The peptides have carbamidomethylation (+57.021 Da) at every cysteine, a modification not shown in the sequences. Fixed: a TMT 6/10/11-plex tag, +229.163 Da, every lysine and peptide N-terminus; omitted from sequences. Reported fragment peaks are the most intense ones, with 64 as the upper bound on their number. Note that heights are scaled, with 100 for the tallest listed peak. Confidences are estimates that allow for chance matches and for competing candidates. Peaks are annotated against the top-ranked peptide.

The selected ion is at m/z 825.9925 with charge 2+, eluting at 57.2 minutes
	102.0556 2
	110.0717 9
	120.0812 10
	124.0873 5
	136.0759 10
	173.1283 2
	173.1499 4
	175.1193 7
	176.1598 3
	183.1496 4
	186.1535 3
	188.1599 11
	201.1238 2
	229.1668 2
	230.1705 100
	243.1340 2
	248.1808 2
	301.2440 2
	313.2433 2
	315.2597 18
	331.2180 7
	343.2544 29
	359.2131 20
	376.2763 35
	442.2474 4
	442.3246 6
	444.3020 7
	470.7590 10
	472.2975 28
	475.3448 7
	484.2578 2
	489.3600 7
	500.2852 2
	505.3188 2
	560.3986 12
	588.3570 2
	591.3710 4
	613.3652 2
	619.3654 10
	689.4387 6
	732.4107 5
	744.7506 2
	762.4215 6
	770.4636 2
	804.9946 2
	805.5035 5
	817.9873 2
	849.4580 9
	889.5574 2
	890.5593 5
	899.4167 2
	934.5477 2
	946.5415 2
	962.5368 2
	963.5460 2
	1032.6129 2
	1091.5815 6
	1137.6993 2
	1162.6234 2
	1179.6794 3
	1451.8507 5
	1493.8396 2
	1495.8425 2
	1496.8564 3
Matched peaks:
- y1, 376.2763
- y2, 489.3600
- y3, 560.3986
- y4, 689.4387
- y6, 889.5574
- y7, 1032.6129
- y8, 1179.6794
- b1, 343.2544
- b2, 472.2975
- b3, 619.3654
- b4, 762.4215
- b5, 849.4580
- b6, 962.5368
- b7, 1091.5815
- b8, 1162.6234
- a1, 315.2597
- a2, 444.3020
- a3, 591.3710
- a6, 934.5477
- internal SL-CO, 173.1283
- internal SL, 201.1238
- internal LE, 243.1340
- imm. E, 102.0556
- imm. F, 120.0812
- intact tag, 230.1705
- b6 M+1, 963.5460
Best match: LEFE[+14.0157]SLEALK
Est. probability: 0.90
Alternative assignments: none
Mods: methylation on E4
Elemental formula: C71[13C]8H129N13[15N]2O22
Calculated monoisotopic mass: 1649.9646 Da
Precursor error: +3.6 ppm
Intensity explained: 65%
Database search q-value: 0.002
Taxon: Mus musculus

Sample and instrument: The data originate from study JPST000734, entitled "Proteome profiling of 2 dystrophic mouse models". The sample was sourced from Mus musculus. Sample conditions: strain: C57BL/6 background; material: tibialis anterior muscle; health: mixed: healthy and Duchenne muscular dystrophy models; multiplexed genotypes: wild type, mdx, mdx52 (3 mice each); fraction: IEF fraction 47. The protein sample was treated with trypsin for digestion. The mass spectrometer used was Q Exactive, with HCD as the fragmentation method.